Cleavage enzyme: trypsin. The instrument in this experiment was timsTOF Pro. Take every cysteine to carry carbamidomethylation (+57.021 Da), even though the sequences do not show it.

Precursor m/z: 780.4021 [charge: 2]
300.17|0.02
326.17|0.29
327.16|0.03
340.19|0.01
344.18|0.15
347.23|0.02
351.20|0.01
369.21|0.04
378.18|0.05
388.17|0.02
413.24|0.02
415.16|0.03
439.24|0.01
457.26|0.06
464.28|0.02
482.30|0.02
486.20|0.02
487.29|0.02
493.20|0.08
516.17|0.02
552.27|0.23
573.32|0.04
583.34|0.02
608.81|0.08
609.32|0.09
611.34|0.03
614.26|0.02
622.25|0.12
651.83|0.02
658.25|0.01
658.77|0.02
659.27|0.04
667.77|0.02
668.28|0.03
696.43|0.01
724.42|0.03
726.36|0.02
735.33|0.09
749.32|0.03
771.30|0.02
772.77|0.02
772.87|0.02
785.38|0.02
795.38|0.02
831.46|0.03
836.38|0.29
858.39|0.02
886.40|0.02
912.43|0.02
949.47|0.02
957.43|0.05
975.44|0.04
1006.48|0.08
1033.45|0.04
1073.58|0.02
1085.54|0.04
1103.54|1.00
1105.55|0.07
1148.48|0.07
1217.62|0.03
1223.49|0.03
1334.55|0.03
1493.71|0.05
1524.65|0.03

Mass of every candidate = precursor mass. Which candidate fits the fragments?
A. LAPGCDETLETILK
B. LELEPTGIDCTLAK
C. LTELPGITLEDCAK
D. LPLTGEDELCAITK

C.

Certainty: very high, 99%
Identified fragments:
* 1103.54 = y10
* 836.38 = y7
* 326.17 = b3-H2O
* 552.27 = y10++
* 344.18 = b3
* 622.25 = y5
* 735.33 = y6
* 609.32 = y11++ M+1
* 1006.48 = y9
* 608.81 = y11++
* 493.20 = y4
* 457.26 = b4
* 378.18 = y3
* 1085.54 = y10-H2O
* 369.21 = PGIT internal
* 724.42 = b7
* 611.34 = b6
* 949.47 = y8
* 482.30 = PGITL internal
* 583.34 = a6
* 696.43 = a7
* 340.19 = ELP internal